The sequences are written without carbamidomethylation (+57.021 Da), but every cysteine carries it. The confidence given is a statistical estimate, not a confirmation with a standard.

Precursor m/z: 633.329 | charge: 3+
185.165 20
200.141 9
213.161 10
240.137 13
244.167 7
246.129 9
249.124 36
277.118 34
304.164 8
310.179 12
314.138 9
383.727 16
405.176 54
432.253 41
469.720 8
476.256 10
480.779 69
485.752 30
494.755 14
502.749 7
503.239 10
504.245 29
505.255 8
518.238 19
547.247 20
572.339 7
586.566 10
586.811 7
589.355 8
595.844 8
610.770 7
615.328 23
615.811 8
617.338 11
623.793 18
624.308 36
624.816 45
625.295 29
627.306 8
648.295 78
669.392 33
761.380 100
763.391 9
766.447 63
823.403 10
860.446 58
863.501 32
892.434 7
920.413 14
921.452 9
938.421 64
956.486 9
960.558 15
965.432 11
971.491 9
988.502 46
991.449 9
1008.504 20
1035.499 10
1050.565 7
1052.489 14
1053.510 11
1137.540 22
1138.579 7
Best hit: [-17.0265]-QKEQQPTDPPPPPTNLK
Est. probability: 99%
PTMs: cyclisation to pyroglutamate on the N-terminus; Chemical formula: C84H132N22O28; Theoretical neutral mass: 1896.9581 Da; Backbone bonds with an ion: 9 of 16; From protein: pre-rRNA 2'-O-ribose RNA methyltransferase FTSJ3 (Ftsj3, Q9DBE9); Location: 555-571; Precursor neutral mass: 1896.965 Da
Assignments:
185.165 20 n/a
200.141 9 n/a
213.161 10 n/a
240.137 13 b2+
244.167 7 n/a
246.129 9 n/a
249.124 36 b4++
277.118 34 n/a
304.164 8 n/a
310.179 12 n/a
314.138 9 internal-PTD
383.727 16 y7++
405.176 54 n/a
432.253 41 y8++
469.720 8 b8++
476.256 10 n/a
480.779 69 y9++
485.752 30 n/a
494.755 14 n/a
502.749 7 n/a
503.239 10 n/a
504.245 29 n/a
505.255 8 n/a
518.238 19 b9++
547.247 20 n/a
572.339 7 y5+
586.566 10 n/a
586.811 7 n/a
589.355 8 n/a
595.844 8 n/a
610.770 7 n/a
615.328 23 n/a
615.811 8 n/a
617.338 11 n/a
623.793 18 n/a
624.308 36 n/a
624.816 45 n/a
625.295 29 b5+
627.306 8 n/a
648.295 78 n/a
669.392 33 y6+
761.380 100 n/a
763.391 9 n/a
766.447 63 y7+
823.403 10 b7+
860.446 58 n/a
863.501 32 y8+
892.434 7 n/a
920.413 14 b8-H2O+
921.452 9 n/a
938.421 64 b8+
956.486 9 n/a
960.558 15 y9+
965.432 11 n/a
971.491 9 n/a
988.502 46 n/a
991.449 9 n/a
1008.504 20 n/a
1035.499 10 n/a
1050.565 7 n/a
1052.489 14 n/a
1053.510 11 n/a
1137.540 22 n/a
1138.579 7 n/a

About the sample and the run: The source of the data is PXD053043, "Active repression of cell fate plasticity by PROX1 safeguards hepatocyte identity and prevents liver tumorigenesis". In terms of species, the sample is from Mus musculus. Sample conditions: strain: C57BL/6N; extract: nuclear lysate immunoprecipitation. The digesting enzyme was trypsin. Acquired on Orbitrap Exploris 480 with HCD.